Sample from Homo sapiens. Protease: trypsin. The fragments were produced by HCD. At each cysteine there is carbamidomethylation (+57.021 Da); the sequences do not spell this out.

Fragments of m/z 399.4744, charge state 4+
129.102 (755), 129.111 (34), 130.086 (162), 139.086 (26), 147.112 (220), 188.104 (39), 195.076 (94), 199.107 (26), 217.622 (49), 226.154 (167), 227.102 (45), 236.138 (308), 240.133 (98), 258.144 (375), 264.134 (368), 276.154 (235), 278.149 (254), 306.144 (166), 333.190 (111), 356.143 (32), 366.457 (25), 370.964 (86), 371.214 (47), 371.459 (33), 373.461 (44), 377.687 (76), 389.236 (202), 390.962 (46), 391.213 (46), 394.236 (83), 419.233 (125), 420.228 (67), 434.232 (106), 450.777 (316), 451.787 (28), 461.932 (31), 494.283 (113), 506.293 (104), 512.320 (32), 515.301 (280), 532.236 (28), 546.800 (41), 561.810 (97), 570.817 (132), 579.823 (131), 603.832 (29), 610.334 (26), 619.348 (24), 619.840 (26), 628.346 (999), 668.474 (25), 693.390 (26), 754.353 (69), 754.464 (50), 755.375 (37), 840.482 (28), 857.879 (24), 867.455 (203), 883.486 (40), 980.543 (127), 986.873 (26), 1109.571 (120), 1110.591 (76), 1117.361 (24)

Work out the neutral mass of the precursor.
1593.868 Da; that is (m/z − 1.00728) times 4.

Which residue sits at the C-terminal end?
It is lysine (K).

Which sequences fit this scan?
NPKPEELREIIEK
Match probability: 99%
Lower-ranked matches: none found

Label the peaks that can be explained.
y1 = 147.112, y2 = 276.154, y3 = 389.236, y6²⁺ = 394.236, y7²⁺ = 450.777, y8²⁺ = 515.301, y9²⁺ = 579.823, y10²⁺ = 628.346, y10³⁺ = 419.233, y11³⁺ = 461.932, y12³⁺ = 494.283, y12⁴⁺ = 370.964, b10²⁺ = 603.832, y1-H2O = 129.102, y1-NH3 = 130.086, y2-H2O = 258.144, y8-H2O²⁺ = 506.293, y9-H2O²⁺ = 570.817, y10-H2O²⁺ = 619.348, y10-NH3²⁺ = 619.840, b2-NH3 = 195.076, b4-NH3 = 420.228, PE-CO internal = 199.107, PK internal = 226.154, PE internal = 227.102, PEE internal = 356.143, LREI internal = 512.320, y12⁴⁺ isotope = 371.214